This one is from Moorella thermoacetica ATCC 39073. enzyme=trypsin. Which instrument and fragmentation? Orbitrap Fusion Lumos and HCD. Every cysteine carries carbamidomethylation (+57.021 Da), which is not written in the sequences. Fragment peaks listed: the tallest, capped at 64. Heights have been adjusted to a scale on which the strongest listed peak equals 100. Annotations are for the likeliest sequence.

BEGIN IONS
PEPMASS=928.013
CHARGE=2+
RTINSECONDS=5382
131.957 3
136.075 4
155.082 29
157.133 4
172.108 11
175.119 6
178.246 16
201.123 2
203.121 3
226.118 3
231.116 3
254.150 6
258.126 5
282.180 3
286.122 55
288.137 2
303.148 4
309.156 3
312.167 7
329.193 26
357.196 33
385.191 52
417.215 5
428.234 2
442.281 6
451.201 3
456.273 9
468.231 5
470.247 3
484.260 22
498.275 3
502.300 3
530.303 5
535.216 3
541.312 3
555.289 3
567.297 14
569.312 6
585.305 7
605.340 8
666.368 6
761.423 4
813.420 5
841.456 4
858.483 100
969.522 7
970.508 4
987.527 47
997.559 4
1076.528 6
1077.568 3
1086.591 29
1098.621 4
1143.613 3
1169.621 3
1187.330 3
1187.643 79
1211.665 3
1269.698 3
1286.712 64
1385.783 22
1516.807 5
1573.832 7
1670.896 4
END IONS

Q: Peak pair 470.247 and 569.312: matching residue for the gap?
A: With a residue mass of 99.068, valine (V) matches the gap of 99.065.

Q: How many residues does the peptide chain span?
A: Residue count: 18.

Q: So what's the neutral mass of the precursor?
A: The neutral mass is 1854.011 Da, from (m/z − 1.00728) × 2.

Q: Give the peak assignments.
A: 175.119 -> y1, 329.193 -> y3, 442.281 -> y4, 605.340 -> y5, 858.483 -> y8, 987.527 -> y9, 1086.591 -> y10, 1187.643 -> y11, 1286.712 -> y12, 1385.783 -> y13, 1516.807 -> y14, 1573.832 -> y15, 1670.896 -> y16, 282.180 -> b3, 470.247 -> b5, 569.312 -> b6, 312.167 -> y3-NH3, 841.456 -> y8-NH3, 969.522 -> y9-H2O, 970.508 -> y9-NH3, 157.133 -> a2, 155.082 -> int PG, 201.123 -> int VT, 203.121 -> int MV-CO, 226.118 -> int APG, 231.116 -> int MV, 254.150 -> int PGV, 286.122 -> int PGM, 288.137 -> int GMV, 385.191 -> int PGMV, 417.215 -> int PGVY, 484.260 -> int PGMVV, 585.305 -> int PGMVVT, 136.075 -> imm(Y)

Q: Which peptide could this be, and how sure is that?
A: LAPGMVVTVEPGVYLPGR
P(correct): 99%

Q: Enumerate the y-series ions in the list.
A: y1, y3, y4, y5, y8, y9, y10, y11, y12, y13, y14, y15 and y16.

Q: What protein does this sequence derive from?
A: Peptidase M24 (Moth_1539, Q2RI91), residues 313 to 330; the same sequence is also encoded elsewhere (other genes: 1).

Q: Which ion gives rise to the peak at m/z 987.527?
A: m/z 987.527: y9, the last 9 residues (EPGVYLPGR), charge 1+.

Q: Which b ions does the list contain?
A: b3, b5 and b6.